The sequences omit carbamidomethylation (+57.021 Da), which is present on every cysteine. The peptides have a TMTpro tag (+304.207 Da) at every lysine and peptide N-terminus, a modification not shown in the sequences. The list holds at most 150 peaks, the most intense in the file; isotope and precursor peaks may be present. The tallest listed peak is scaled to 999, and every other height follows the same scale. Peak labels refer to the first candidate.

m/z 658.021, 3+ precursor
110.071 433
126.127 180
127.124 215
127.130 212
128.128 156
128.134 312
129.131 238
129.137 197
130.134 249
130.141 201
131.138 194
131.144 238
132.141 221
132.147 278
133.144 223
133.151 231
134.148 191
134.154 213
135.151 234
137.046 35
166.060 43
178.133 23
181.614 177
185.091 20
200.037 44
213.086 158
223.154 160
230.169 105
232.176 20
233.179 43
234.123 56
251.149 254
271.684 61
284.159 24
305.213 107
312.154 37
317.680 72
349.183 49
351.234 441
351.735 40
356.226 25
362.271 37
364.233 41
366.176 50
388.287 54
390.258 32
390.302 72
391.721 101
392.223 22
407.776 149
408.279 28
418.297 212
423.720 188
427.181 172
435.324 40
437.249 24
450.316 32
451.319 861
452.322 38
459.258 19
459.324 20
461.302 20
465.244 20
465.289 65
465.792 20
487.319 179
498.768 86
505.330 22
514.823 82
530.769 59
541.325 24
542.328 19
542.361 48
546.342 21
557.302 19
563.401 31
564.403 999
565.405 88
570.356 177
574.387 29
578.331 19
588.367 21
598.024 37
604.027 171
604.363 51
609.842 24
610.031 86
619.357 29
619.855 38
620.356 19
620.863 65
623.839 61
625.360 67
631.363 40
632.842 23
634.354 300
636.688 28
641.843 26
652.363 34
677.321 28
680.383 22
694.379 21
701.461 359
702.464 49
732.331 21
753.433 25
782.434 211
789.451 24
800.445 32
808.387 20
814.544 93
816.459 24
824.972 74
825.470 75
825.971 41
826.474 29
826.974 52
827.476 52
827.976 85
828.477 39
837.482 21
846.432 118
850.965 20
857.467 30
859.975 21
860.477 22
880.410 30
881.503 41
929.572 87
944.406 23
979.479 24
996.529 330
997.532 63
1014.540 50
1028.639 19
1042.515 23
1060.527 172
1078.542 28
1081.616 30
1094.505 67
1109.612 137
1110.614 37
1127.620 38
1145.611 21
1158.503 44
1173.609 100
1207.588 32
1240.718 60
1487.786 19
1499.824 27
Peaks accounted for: 451.319 [y1 +K]; 564.403 [y2 +L]; 701.461 [y3 +H]; 351.234 [y3²⁺]; 814.544 [y4 +L]; 407.776 [y4²⁺]; 929.572 [y5 +D]; 465.289 [y5²⁺]; 1028.639 [y6 +V]; 514.823 [y6²⁺]; 1240.718 [y8 +PD]; 620.863 [y8²⁺]; 694.379 [y9²⁺ +M(+15.99)]; 418.297 [b1 +I]; 732.331 [b3 +S(+79.97)M(+15.99)]; 944.406 [b5 +PD]; 1158.503 [b7 +VD]; 487.319 [b2-H3PO4]; 634.354 [b3-H3PO4]; 846.432 [b5-H3PO4]; 880.410 [b5-CH4SO]; 979.479 [b6-CH4SO]; 1060.527 [b7-H3PO4]; 1094.505 [b7-CH4SO]; 1173.609 [b8-H3PO4]; 1207.588 [b8-CH4SO]; 390.302 [a1]; 557.302 [a2]; 625.360 [prec-H3PO4³⁺]; 636.688 [prec-CH4SO³⁺]; 185.091 [int(PD-CO)]; 213.086 [int(PD)]; 223.154 [int(LH-CO)]; 251.149 [int(LH)]; 312.154 [int(PDV)]; 364.233 [int(LHL)]; 366.176 [int(DLH)]; 427.181 [int(PDVD)]; 465.244 [int(VDLH)]; 677.321 [int(PDVDLH)]; 110.071 [Imm-H]; 305.213 [whole tag]; 126.127 [reporter]; 127.124 [reporter]; 127.130 [reporter]; 128.128 [reporter]; 128.134 [reporter]; 129.131 [reporter]; 129.137 [reporter]; 130.134 [reporter]; 130.141 [reporter]; 131.138 [reporter]; 131.144 [reporter]; 132.141 [reporter]; 132.147 [reporter]; 133.144 [reporter]; 133.151 [reporter]; 134.148 [reporter]; 134.154 [reporter]; 135.151 [reporter]; 351.735 [y3²⁺ iso1]; 408.279 [y4²⁺ iso1]; 452.322 [y1 iso1]; 465.792 [y5²⁺ iso1]; 565.405 [y2 iso1]; 702.464 [y3 iso1]
Match: IS(+79.97)M(+15.99)PDVDLHLK
Match probability: 99%
Modified residues: phosphorylation on S2 and oxidation on M3 | Formula: C72[13C]14H145N16[15N]4O27PS | Backbone bonds with an ion: 9 of 10 | From protein: Neuroblast differentiation-associated protein AHNAK (AHNAK, Q09666) | Protein's organism: Homo sapiens | Precursor neutral mass: 1971.041 Da | Order taken from the database: P4-D5

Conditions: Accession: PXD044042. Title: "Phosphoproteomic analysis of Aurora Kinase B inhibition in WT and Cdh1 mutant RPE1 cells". The sample originates from Homo sapiens. The study asks how inhibition of Aurora kinase B with barasertib changes protein phosphorylation in wild-type and Cdh1 mutant RPE1 cells. Conditions were multiplexed with TMT16 labelling, and phosphopeptides were enriched and analysed; both runs hold the pooled labelled mix. Experimental condition: strain: RPE1; material: cells; tmt mix: wild type and Cdh1 mutant, barasertib and untreated. The sample was digested using trypsin. Instrument: Orbitrap Eclipse; fragmentation: HCD.